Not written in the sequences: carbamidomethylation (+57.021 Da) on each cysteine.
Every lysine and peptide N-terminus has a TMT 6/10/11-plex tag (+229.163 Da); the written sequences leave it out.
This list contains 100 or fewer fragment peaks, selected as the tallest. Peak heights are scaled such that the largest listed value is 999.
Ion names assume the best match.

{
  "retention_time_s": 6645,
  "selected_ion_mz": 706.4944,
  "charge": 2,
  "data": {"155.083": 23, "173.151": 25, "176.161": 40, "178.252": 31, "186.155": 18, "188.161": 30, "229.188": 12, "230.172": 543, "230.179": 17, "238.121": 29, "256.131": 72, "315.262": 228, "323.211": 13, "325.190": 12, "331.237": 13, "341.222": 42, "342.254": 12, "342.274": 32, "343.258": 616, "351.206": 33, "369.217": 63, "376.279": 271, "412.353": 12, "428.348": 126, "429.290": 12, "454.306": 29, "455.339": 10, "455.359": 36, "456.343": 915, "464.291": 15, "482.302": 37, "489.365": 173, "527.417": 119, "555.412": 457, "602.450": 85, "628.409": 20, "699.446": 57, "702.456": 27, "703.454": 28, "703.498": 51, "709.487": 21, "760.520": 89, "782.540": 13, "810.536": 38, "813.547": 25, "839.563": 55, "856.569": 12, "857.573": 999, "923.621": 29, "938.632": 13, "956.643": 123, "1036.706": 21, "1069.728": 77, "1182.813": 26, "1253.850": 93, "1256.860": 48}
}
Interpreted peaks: 376.279 [y1]; 489.365 [y2]; 602.450 [y3]; 703.498 [y4]; 760.520 [y5]; 857.573 [y6]; 429.290 [y6^2]; 956.643 [y7]; 1069.728 [y8]; 343.258 [b1]; 456.343 [b2]; 555.412 [b3]; 709.487 [b5]; 810.536 [b6]; 923.621 [b7]; 1036.706 [b8]; 839.563 [y6-H2O]; 938.632 [y7-H2O]; 315.262 [a1]; 428.348 [a2]; 527.417 [a3]; 782.540 [a6]; 155.083 [internal-PG]; 238.121 [internal-PGT-H2O]; 256.131 [internal-PGT]; 369.217 [internal-PGTL]; 482.302 [internal-PGTLL]; 230.172 [cleaved tag]
Suggested sequence: LLVPGTLLK, 0.99
Modifications: only the fixed ones
Calculated mass: 1410.9580 Da
Matched intensity: 87%
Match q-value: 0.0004
Organism: Desulfitobacterium hafniense
Precursor neutral mass: 1410.974 Da
Residues whose order the peaks leave open: none

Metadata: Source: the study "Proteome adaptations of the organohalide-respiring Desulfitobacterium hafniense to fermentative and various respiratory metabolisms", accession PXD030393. The sample was taken from Desulfitobacterium hafniense DCB-2. Conditions of this sample: strain: DCB-2; material: cells; extract: OFF-Gel peptide fraction; fraction: 12. Cleaved with trypsin. The instrument in this experiment was Orbitrap Fusion Lumos; ions were fragmented by HCD.